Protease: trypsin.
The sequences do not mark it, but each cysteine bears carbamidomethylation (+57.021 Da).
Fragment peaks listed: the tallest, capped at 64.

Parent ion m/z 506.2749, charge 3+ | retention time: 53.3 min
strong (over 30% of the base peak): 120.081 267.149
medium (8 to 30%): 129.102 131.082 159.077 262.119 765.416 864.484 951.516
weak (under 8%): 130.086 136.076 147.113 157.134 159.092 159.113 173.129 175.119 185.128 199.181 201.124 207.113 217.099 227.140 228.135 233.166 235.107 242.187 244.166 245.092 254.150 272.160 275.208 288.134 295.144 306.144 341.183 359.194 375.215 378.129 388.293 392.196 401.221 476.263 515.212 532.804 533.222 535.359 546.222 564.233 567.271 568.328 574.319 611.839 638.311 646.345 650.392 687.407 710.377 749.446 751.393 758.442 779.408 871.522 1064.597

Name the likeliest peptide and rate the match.
FFSALSVDDFIKK
Confidence: confident, 99%

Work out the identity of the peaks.
147.113 y1; 275.208 y2; 388.293 y3; 535.359 y4; 650.392 y5; 765.416 y6; 864.484 y7; 951.516 y8; 476.263 y8 2+; 1064.597 y9; 532.804 y9 2+; 568.328 y10 2+; 611.839 y11 2+; 295.144 b2; 129.102 y1-H2O; 130.086 y1-NH3; 267.149 a2; 131.082 internal-SA-CO; 157.134 internal-AL-CO; 159.077 internal-SA; 173.129 internal-LS-CO; 185.128 internal-AL; 201.124 internal-LS; 207.113 internal-FS-CO; 217.099 internal-FS-H2O; 235.107 internal-FS; 242.187 internal-IK; 254.150 internal-SAL-H2O; 272.160 internal-SAL; 288.134 internal-FSA-H2O; 306.144 internal-FSA; 359.194 internal-SALS; 378.129 internal-DDF; 120.081 imm(F)

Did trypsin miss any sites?
Cleavage was missed after K12, for a total of 1.